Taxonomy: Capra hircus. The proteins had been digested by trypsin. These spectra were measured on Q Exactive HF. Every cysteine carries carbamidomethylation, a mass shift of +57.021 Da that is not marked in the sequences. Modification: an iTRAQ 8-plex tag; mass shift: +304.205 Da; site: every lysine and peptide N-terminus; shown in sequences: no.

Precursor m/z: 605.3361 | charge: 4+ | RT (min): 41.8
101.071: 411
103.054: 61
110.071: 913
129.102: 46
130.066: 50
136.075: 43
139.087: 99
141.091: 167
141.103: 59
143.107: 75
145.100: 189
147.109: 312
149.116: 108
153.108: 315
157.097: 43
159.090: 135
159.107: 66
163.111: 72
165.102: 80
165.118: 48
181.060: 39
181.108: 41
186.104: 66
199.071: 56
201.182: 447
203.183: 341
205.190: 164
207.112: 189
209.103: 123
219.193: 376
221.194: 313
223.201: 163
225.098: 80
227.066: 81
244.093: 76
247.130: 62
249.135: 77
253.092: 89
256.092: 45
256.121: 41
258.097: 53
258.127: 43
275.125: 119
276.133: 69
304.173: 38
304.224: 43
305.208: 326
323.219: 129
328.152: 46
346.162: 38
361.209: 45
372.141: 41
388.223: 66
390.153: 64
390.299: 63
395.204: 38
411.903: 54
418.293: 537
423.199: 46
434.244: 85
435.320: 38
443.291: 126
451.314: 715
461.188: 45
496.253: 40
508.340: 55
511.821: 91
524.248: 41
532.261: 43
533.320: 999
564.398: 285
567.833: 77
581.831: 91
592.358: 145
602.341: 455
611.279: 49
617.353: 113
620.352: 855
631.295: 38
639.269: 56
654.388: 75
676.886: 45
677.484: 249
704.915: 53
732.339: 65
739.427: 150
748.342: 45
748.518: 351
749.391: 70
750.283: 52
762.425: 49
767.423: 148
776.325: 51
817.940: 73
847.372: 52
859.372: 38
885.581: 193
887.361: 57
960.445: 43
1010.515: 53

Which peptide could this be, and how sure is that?
LDSFQDTGIDHHALLK [99%]

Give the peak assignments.
Imm-Q 101.071
Imm-H 110.071
int. HA-CO 181.108
int. HA 209.103
int. DH-CO 225.098
int. QD 244.093
int. HH-CO 247.130
int. DH 253.092
int. HH 275.125
int. FQ 276.133
tag ion 305.208
int. HHA 346.162
int. DHH 390.153
a1 390.299
b1 418.293
int. GIDH 423.199
y5^2 443.291
y1 451.314
int. DHHA 461.188
y6^2 511.821
b2 533.320
y2 564.398
a3 592.358
b3-H2O 602.341
b3 620.352
y9^2 654.388
y3 677.484
y10^2 704.915
a4 739.427
y4 748.518
y11^2 762.425
b4 767.423
y12-NH3^2 817.940
y5 885.581
b6 1010.515

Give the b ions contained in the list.
b1, b2, b3, b4 and b6.